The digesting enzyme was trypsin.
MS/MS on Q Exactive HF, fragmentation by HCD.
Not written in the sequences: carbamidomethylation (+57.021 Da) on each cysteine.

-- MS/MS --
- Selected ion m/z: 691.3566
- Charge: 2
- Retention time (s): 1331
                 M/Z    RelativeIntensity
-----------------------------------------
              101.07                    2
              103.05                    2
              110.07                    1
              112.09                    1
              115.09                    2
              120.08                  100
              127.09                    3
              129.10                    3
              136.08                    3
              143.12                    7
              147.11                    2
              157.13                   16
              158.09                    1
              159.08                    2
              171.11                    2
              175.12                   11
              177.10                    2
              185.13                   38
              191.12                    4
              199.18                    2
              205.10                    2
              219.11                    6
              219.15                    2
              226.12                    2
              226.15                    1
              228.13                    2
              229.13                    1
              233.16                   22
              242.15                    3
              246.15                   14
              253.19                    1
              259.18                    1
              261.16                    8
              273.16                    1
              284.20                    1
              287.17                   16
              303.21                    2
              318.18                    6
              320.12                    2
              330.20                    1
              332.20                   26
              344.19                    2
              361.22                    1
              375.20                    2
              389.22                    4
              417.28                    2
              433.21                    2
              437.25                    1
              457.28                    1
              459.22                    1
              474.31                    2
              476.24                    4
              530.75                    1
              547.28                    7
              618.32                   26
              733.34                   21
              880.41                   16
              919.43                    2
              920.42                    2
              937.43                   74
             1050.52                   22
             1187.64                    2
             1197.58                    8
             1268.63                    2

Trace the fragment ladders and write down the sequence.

For the precursor at m/z 691.3566 in charge state 2+, the neutral mass is 1380.699 Da.

y series, reading in from the C-terminus, initial value water plus a proton (19.018):
y1 175.12: +156.10 = R
y2 246.15: +71.03 = A
y3 375.20: +129.05 = E
y4 476.24: +101.04 = T
y5 547.28: +71.04 = A
y6 618.32: +71.04 = A
y7 733.34: +115.02 = D
y8 880.41: +147.07 = F
y9 937.43: +57.02 = G
y10 1050.52: +113.09 = L/I
y11 1197.58: +147.06 = F
y12 1268.63: +71.05 = A
How far from the last y ion to MH+? 113.08 = L/I

From the N-terminus, the b series, with one proton (1.007) as its origin:
b2 185.13: +184.12 = a gap that may be A + L/I (this step gives no order)
b3 332.20: +147.07 = F

The peptide assignment is LAFLGFDAATEAR, for which the calculated mass is 1380.704 Da. The ladders do not distinguish L from I.

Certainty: high
Fragment annotation:
120.08 Imm-F
937.43 y9
185.13 b2
332.20 b3
618.32 y6
233.16 int FL-CO
1050.52 y10
733.34 y7
157.13 a2
880.41 y8
246.15 y2
175.12 y1
1197.58 y11
261.16 int FL
547.28 y5
143.12 int LG-CO
219.11 int AF
318.18 int FLG
476.24 y4
191.12 int AF-CO
389.22 int AFLG
171.11 int LG
375.20 y3
177.10 int GF-CO
320.12 int GFD
1268.63 y12
919.43 y9-H2O
920.42 y9-NH3
433.21 int LGFD
205.10 int GF
158.09 y1-NH3
229.13 y2-NH3
112.09 Imm-R-NH3
459.22 y4-NH3